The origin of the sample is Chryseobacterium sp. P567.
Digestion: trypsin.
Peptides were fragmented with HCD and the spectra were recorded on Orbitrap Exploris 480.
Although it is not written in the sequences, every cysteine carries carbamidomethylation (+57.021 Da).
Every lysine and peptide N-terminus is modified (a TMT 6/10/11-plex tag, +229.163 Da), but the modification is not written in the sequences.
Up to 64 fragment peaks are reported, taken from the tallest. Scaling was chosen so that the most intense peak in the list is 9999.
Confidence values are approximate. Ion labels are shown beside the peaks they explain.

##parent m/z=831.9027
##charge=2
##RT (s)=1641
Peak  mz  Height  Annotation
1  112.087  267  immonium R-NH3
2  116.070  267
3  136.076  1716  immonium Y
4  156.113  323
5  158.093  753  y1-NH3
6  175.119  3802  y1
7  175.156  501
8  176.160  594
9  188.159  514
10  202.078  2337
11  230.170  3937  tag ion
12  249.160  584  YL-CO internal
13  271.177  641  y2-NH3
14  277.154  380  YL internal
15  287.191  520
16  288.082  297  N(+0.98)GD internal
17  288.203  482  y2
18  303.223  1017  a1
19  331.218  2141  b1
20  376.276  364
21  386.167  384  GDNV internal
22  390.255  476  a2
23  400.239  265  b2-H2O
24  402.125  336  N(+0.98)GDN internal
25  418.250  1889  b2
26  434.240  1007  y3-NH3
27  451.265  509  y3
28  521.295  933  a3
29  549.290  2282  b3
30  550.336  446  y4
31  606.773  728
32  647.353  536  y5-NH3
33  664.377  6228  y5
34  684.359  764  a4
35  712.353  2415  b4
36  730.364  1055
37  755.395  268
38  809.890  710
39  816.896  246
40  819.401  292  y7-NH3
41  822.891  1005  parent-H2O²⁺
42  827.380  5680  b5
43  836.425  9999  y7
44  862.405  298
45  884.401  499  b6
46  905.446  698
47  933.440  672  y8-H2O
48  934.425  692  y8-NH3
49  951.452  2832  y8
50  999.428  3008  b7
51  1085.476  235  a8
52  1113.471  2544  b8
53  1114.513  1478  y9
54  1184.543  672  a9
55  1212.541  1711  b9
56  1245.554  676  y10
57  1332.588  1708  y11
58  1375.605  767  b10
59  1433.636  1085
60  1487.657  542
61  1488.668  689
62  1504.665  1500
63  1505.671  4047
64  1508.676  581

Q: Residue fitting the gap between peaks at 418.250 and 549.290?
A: The interval measures 131.040 and matches methionine (M), residue mass 131.040.

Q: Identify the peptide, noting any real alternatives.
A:
#1 TSMYN(+0.98)GDNVYLR	99%

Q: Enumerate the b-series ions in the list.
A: b1, b2, b3, b4, b5, b6, b7, b8, b9 and b10.